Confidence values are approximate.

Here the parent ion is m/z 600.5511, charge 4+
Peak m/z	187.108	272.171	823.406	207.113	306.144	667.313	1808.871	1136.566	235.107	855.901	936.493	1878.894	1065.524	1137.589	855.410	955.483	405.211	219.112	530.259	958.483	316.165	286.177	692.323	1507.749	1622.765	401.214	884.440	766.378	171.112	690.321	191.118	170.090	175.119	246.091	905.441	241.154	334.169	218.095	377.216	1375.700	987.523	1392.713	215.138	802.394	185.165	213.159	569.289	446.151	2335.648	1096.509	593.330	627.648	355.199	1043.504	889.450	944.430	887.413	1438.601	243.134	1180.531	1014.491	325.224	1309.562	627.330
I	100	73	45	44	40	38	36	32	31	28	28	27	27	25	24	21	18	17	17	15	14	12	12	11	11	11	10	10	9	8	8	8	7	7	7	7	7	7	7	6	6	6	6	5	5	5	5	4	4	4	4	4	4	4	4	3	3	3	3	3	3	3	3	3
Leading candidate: SVVSFAVSDDQKAELGVHEEPR (confidence 99%)
Elemental formula: C103H163N29O37; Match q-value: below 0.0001; Protein match: Uncharacterized protein (SMACR_08204, A0A8S8ZES2); Organism: Sordaria macrospora; Precursor neutral mass: 2398.175 Da; Residues whose order the peaks leave open: S1-V2, S4-A6, Q11-K12
Annotated peaks:
| m/z | ion |
|---|---|
| 187.108 | b2 |
| 272.171 | y2 |
| 823.406 | y7 |
| 207.113 | SF-CO internal |
| 306.144 | SFA internal |
| 667.313 | y5 |
| 1808.871 | y16 |
| 1136.566 | y10 |
| 235.107 | SF internal |
| 936.493 | y8 |
| 1065.524 | y9 |
| 855.410 | y15^2 |
| 405.211 | VSFA internal |
| 219.112 | FA internal |
| 530.259 | y4 |
| 286.177 | b3 |
| 1507.749 | y13 |
| 1622.765 | y14 |
| 401.214 | y3 |
| 766.378 | y6 |
| 171.112 | AV internal |
| 191.118 | FA-CO internal |
| 175.119 | y1 |
| 1375.700 | y12-NH3 |
| 1392.713 | y12 |
| 215.138 | EL-CO internal |
| 446.151 | SDDQ internal |
| 355.199 | b4-H2O |
| 243.134 | EL internal |

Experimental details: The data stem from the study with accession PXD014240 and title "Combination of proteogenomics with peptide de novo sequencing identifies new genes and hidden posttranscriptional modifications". Derived from Sordaria macrospora. Sample details: strain: R19027 (wild type); genotype: wild type; genome: PRJNA391581; material: mycelium; time: 7 days; medium: BMM liquid medium; method: trypsin digestion, pH 8. The proteins were cleaved with trypsin.